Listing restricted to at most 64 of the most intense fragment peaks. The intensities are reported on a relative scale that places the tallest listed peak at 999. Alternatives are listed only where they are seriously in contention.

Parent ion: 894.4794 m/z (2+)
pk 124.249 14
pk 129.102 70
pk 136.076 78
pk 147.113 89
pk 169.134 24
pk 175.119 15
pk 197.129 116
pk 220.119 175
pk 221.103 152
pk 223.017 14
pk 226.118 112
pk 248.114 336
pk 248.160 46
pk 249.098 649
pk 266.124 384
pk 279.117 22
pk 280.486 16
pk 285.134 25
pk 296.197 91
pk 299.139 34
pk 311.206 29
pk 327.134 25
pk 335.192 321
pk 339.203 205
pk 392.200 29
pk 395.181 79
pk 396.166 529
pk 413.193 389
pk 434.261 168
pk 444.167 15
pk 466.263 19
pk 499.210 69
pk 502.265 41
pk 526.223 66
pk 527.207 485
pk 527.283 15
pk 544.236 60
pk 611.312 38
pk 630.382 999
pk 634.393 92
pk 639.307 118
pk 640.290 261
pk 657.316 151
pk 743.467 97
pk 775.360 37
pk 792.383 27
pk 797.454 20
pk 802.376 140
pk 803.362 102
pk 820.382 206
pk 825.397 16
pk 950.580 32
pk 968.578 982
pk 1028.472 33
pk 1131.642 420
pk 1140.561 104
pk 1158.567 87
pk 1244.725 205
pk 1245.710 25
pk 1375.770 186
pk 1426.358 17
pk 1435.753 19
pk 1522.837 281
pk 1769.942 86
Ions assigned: 147.113: y1, 248.160: y2, 335.192: y3, 434.261: y4, 630.382: y6, 743.467: y7, 968.578: y9, 1131.642: y10, 1244.725: y11, 1375.770: y12, 1522.837: y13, 266.124: b2, 413.193: b3, 544.236: b4, 657.316: b5, 820.382: b6, 1158.567: b9, 129.102: y1-H2O, 248.114: b2-H2O, 249.098: b2-NH3, 395.181: b3-H2O, 396.166: b3-NH3, 526.223: b4-H2O, 527.207: b4-NH3, 639.307: b5-H2O, 640.290: b5-NH3, 802.376: b6-H2O, 803.362: b6-NH3, 1028.472: b8-NH3, 1140.561: b9-H2O, 1435.753: b12-H2O, 792.383: a6, 169.134: int(PV-CO), 197.129: int(PV), 226.118: int(PQ), 279.117: int(FM), 285.134: int(HF), 296.197: int(PVV), 339.203: int(PQI), 392.200: int(FML), 502.265: int(LYPQ), 634.393: int(PQIPVV), 136.076: imm Y
Plausible peptides:
#1 QHFMLYPQIPVVSTK | firm
Mass error: +0.1 ppm
Share of listed intensity explained: 91%
Bond coverage: 11 of 14
Protein match: DNA-directed RNA polymerase subunit beta (rpoB, A0A060HG39)
Species: Nitrososphaera viennensis
Stretches of unproven order: Q1-H2, P7-Q8, P10-V11

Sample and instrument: Sample organism: Nitrososphaera viennensis EN76. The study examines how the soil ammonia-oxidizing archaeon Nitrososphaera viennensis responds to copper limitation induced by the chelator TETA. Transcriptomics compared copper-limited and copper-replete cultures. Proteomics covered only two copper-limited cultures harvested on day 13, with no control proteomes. Sample conditions: strain: EN76; material: cells; treatment: copper limitation (TETA chelator); time: 13 days; extract: TRIzol protein extract. The enzyme used for digestion was trypsin. The experiment used Q Exactive Plus as its mass spectrometer. Fragment m/z values are singly charged equivalents where a charge could be assigned, and as recorded otherwise.